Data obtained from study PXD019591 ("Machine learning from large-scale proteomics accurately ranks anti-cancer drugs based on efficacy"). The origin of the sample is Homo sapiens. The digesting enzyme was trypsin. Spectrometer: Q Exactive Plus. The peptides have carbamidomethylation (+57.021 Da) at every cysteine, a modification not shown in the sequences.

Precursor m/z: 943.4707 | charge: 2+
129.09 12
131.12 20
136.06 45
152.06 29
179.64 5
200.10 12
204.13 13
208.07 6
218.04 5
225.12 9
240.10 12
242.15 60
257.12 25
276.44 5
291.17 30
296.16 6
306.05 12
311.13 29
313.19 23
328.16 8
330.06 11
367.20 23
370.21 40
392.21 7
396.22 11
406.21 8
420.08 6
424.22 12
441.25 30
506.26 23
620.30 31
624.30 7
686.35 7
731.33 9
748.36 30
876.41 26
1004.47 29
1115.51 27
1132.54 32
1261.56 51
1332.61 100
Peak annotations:
204.13 y2
291.17 y3
392.21 y4
506.26 y5
620.30 y6
748.36 y7
876.41 y8
1004.47 y9
1132.54 y10
1332.61 y12
242.15 b2
370.21 b3
441.25 b4
731.33 y7-NH3
1115.51 y10-NH3
225.12 b2-NH3
424.22 b4-NH3
200.10 int QA
257.12 int QQ
313.19 int QAL
328.16 int QQA
Best match: LQQALAEQQQQNNTSGK
Confidence: 99%
Lower-ranked matches: none
Formula: C76H128N26O30
Calculated mass: 1884.9290 Da
Precursor mass error: -1.1 ppm
Bond coverage: 13 of 16
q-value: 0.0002